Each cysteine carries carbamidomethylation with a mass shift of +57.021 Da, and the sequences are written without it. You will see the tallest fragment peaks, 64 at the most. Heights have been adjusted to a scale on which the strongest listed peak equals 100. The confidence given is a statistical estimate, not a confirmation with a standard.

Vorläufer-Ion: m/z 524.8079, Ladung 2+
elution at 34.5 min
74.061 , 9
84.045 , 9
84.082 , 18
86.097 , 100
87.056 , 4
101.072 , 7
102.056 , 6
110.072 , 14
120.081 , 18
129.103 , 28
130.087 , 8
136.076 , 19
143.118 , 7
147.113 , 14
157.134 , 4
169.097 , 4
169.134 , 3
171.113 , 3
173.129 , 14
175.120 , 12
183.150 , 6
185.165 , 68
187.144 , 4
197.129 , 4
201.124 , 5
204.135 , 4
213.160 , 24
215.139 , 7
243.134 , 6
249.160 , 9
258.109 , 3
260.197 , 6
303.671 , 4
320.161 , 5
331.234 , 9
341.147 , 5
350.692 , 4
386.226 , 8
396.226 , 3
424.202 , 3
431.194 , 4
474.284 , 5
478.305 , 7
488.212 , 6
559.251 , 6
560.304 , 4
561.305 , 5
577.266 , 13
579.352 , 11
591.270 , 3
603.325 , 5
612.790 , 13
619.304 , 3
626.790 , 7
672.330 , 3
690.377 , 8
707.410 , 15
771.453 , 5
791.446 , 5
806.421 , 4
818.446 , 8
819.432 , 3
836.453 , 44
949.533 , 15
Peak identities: y1 at 147.11, y2 at 260.20, y3 at 331.23, y4 at 478.31, y5 at 579.35, y6 at 707.41, y7 at 836.45, y8 at 949.53, b2 at 213.16, y1-H2O at 129.10, y1-NH3 at 130.09, y6-NH3 at 690.38, y7-H2O at 818.45, y7-NH3 at 819.43, a2 at 185.17, internal-LE-CO at 215.14, internal-LE at 243.13, internal-EQ at 258.11, internal-TFA at 320.16, imm T at 74.06, imm E-H2O at 84.05, imm K-NH3 at 84.08, imm L/I at 86.10, imm Q at 101.07, imm E at 102.06, imm F at 120.08
Proposed sequence: VLEQTFAIK 0.99
Modifications: none
Elemental formula: C49H81N11O14
Calculated mass: 1047.5964 Da
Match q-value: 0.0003
Stretches of unproven order: none

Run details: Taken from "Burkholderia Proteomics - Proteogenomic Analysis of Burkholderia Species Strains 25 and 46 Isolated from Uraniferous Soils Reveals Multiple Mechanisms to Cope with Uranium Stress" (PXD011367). Sample from Burkholderia sp. H5.7(2011). Sample conditions: strain: SRS-46; genome: SAMN08567954; material: cells; treatment: uranyl nitrate; dose: 1000 µM uranium; time: 1 day; medium: 4 M medium with 0.04% yeast extract. Digestion enzyme: trypsin. The experiment used Q Exactive as its mass spectrometer.